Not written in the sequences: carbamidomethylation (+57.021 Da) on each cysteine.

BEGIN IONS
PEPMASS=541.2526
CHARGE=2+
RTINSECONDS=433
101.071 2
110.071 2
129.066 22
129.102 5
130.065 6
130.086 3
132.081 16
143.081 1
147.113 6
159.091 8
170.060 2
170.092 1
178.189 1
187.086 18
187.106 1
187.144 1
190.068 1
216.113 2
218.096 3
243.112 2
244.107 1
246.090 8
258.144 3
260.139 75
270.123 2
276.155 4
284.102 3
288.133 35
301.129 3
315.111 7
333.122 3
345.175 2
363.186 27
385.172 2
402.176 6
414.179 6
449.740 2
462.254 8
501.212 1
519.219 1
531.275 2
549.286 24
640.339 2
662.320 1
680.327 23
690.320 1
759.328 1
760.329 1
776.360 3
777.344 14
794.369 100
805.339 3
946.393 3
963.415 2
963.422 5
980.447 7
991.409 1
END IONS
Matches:
#1 TWNMSVSEK, 0.99
Calculated monoisotopic mass: 1080.4910 Da
Mass error: -0.3 ppm
Neutral mass: 1080.491 Da
Ion assignments:
  147.113 y1
  276.155 y2
  363.186 y3
  462.254 y4
  549.286 y5
  680.327 y6
  794.369 y7
  980.447 y8
  288.133 b2
  402.176 b3
  129.102 y1-H2O
  130.086 y1-NH3
  258.144 y2-H2O
  345.175 y3-H2O
  531.275 y5-H2O
  662.320 y6-H2O
  776.360 y7-H2O
  777.344 y7-NH3
  963.422 y8-NH3
  270.123 b2-H2O
  260.139 a2
  187.106 SV internal
  218.096 NM-CO internal
  246.090 NM internal
  301.129 WN internal
  315.111 NMS-H2O internal
  333.122 NMS internal
  159.091 W immonium

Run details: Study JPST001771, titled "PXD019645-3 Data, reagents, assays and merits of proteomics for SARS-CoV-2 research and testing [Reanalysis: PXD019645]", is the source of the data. Sample conditions: material: cells. Protein cleavage by trypsin. The instrument in this experiment was Orbitrap Fusion Lumos.